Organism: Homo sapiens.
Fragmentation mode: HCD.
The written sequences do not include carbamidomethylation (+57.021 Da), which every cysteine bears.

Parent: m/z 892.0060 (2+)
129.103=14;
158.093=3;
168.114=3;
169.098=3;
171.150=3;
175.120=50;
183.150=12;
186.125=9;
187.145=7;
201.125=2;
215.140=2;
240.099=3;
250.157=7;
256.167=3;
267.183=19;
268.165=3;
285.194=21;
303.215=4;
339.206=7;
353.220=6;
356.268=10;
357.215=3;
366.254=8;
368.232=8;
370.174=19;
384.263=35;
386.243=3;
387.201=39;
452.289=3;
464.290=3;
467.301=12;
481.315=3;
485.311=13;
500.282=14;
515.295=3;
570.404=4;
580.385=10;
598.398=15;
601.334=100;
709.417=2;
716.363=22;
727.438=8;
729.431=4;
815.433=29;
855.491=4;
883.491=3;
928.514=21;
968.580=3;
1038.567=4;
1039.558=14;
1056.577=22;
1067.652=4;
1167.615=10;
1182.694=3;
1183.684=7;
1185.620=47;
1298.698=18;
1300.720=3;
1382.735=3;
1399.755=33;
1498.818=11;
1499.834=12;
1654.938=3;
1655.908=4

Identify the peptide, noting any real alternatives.
1. KGVVTIEQIVDTLPDR, 99%

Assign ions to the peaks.
158.093 -> y1-NH3, 168.114 -> b2-H2O, 169.098 -> b2-NH3, 175.120 -> y1, 186.125 -> b2, 187.145 -> internal TI-CO, 201.125 -> internal VT, 215.140 -> internal TI, 256.167 -> internal GVV, 267.183 -> b3-H2O, 268.165 -> b3-NH3, 285.194 -> b3, 356.268 -> a4, 357.215 -> internal GVVT, 366.254 -> b4-H2O, 370.174 -> y3-NH3, 384.263 -> b4, 387.201 -> y3, 467.301 -> b5-H2O, 485.311 -> b5, 500.282 -> y4, 570.404 -> a6, 580.385 -> b6-H2O, 598.398 -> b6, 601.334 -> y5, 716.363 -> y6, 727.438 -> b7, 815.433 -> y7, 855.491 -> b8, 883.491 -> prec-NH3++, 928.514 -> y8, 968.580 -> b9, 1038.567 -> y9-H2O, 1039.558 -> y9-NH3, 1056.577 -> y9, 1067.652 -> b10, 1167.615 -> y10-H2O, 1185.620 -> y10, 1298.698 -> y11, 1382.735 -> y12-NH3, 1399.755 -> y12, 1498.818 -> y13, 1499.834 -> y13 13C

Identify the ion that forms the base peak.
Peak m/z 601.334 -> y5: the last 5 residues (TLPDR), charge 1+.